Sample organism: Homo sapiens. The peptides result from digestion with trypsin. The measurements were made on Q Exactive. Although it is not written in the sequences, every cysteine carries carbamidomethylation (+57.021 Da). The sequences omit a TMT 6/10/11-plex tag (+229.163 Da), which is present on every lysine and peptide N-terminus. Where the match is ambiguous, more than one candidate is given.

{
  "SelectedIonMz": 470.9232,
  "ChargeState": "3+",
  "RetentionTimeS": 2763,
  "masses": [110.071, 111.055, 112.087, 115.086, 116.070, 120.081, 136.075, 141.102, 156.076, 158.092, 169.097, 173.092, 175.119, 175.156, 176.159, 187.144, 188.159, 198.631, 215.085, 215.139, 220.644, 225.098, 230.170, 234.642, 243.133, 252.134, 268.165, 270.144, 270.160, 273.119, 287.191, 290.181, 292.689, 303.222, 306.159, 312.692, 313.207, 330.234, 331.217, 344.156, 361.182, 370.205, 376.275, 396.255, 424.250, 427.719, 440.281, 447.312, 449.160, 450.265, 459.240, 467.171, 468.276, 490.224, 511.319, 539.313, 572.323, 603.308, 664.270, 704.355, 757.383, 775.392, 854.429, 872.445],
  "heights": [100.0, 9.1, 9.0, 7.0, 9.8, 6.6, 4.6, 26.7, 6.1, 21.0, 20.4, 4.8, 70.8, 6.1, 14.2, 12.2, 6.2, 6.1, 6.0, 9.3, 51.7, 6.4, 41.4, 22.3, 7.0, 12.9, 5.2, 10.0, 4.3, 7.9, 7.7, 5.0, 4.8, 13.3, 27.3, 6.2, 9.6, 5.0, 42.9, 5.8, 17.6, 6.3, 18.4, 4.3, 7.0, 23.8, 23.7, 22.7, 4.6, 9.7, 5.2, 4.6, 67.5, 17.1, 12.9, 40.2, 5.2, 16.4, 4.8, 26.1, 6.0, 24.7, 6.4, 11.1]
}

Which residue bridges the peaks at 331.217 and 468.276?
The spacing of 137.059 matches histidine (H), whose residue mass is 137.059.

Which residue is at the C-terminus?
It is arginine (R).

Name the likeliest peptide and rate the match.
THAPATLEADR
Match probability: 99%
Other candidates: none

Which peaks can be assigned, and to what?
immonium H = 110.071 | immonium R-NH3 = 112.087 | internal AP-CO = 141.102 | y1-NH3 = 158.092 | internal AP = 169.097 | internal AT = 173.092 | y1 = 175.119 | internal TL-CO = 187.144 | internal TL = 215.139 | tag ion = 230.170 | b2 2+ = 234.642 | internal LE = 243.133 | internal PAT-H2O = 252.134 | internal PAT = 270.144 | b3 2+ = 270.160 | y2-NH3 = 273.119 | a1 = 303.222 | b1 = 331.217 | y3-NH3 = 344.156 | y3 = 361.182 | y8-H2O 2+ = 427.719 | a2 = 440.281 | b2-H2O = 450.265 | b2 = 468.276 | y4 = 490.224 | a3 = 511.319 | b3 = 539.313 | y5 = 603.308 | y6 = 704.355 | y7-H2O = 757.383 | y7 = 775.392 | y8-H2O = 854.429 | y8 = 872.445